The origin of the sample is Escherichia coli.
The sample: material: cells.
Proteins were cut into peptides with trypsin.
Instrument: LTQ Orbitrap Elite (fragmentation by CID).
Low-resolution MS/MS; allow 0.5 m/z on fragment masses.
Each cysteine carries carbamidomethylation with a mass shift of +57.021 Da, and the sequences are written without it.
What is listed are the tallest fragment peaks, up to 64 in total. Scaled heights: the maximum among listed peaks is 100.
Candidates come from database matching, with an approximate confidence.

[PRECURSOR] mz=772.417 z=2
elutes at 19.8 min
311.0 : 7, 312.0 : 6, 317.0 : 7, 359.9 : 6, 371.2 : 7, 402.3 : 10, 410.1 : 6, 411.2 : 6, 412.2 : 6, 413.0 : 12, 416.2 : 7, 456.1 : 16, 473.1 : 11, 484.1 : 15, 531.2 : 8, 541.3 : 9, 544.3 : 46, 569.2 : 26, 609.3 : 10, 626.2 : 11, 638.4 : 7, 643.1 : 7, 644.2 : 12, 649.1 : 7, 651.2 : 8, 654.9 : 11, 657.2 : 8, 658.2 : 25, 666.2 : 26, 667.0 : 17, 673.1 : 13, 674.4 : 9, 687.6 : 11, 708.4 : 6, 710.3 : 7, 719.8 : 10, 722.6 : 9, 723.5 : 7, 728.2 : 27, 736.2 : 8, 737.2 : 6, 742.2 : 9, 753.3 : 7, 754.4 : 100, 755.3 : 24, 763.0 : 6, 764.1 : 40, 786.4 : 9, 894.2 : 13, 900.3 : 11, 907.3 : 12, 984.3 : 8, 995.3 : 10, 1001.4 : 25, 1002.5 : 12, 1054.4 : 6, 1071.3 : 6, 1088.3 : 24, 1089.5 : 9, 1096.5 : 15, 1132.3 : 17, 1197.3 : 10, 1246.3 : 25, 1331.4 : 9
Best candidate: VINESTNQNAAVKR (prob. 0.99)
Explained intensity: 36%; Protein's organism: Escherichia coli
Peak annotations: 544.3 is y5, 764.1 is precursor-17^2, 666.2 is y12^2, 1001.4 is y9, 658.2 is y6, 1088.3 is y10, 456.1 is b4, 644.2 is b6, 1002.5 is y9+i, 900.3 is y8, 626.2 is b6-18, 473.1 is y4, 609.3 is y11^2, 402.3 is y3, 786.4 is y7, 1089.5 is y10+i, 984.3 is y9-17, 1054.4 is b10-17, 1071.3 is b10